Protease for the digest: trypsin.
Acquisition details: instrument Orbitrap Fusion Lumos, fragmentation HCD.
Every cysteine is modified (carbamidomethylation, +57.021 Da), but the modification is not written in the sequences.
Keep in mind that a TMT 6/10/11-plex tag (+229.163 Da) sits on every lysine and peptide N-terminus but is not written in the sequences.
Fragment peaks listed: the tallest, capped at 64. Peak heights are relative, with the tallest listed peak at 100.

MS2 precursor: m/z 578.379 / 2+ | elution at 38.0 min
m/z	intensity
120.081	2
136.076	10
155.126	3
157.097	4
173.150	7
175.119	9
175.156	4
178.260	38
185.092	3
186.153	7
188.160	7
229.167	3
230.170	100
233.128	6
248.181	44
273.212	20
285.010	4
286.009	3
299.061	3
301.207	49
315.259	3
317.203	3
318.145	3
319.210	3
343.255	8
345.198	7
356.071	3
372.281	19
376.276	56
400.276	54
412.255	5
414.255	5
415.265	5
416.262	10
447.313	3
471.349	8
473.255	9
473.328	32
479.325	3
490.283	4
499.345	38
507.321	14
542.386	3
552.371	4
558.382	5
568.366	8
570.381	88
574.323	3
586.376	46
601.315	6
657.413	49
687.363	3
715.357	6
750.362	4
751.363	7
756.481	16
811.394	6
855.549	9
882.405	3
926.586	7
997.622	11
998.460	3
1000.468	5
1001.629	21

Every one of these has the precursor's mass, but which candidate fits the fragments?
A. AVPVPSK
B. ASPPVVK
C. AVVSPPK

Choice C (AVVSPPK). The b and y ions that match come to 5 for A, 3 for B and 10 for C.

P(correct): 99%
Identified fragments: {"int SP-CO": 157.097, "int SP": 185.092, "intact tag": 230.170, "a1": 273.212, "b1": 301.207, "a2": 372.281, "y1": 376.276, "b2": 400.276, "a3": 471.349, "y2": 473.328, "b3": 499.345, "y3-H2O": 552.371, "a4": 558.382, "b4-H2O": 568.366, "y3": 570.381, "b4": 586.376, "y4": 657.413, "y5": 756.481, "y6": 855.549}